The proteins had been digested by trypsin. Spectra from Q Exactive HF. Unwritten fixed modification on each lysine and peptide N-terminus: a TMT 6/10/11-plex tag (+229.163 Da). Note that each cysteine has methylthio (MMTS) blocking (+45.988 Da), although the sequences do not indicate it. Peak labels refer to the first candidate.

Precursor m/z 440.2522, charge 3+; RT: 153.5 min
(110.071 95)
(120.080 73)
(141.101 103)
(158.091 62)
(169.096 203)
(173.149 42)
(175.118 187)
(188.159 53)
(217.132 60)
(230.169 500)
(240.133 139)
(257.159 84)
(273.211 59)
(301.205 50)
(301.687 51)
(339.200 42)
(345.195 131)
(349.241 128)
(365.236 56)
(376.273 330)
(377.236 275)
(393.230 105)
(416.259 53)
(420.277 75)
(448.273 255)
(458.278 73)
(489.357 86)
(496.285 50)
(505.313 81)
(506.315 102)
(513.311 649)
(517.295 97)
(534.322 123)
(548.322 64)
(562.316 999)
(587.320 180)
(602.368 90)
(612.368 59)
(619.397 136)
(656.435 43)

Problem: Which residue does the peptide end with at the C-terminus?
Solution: R = arginine.

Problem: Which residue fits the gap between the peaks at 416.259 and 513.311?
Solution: The separation is 97.052, consistent with proline (P) at residue mass 97.053.

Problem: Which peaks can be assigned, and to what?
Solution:
175.118: y1 +R
416.259: y4 +AAV
513.311: y5 +P
257.159: y5++
377.236: b1 +F
448.273: b2 +A
562.316: b3 +N
158.091: y1-NH3
496.285: y5-NH3
349.241: a1
420.277: a2
534.322: a3
141.101: int. PA-CO
169.096: int. PA
240.133: int. PAA
339.200: int. PAAV
120.080: immonium F
230.169: whole tag

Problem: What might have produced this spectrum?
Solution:
* FANPFPAAVR (prob. 0.99)

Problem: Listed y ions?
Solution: y1, y4 and y5.

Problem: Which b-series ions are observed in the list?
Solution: b1, b2 and b3.

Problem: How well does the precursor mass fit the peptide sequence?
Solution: -3.7 ppm, based on a calculated m/z of 440.2538.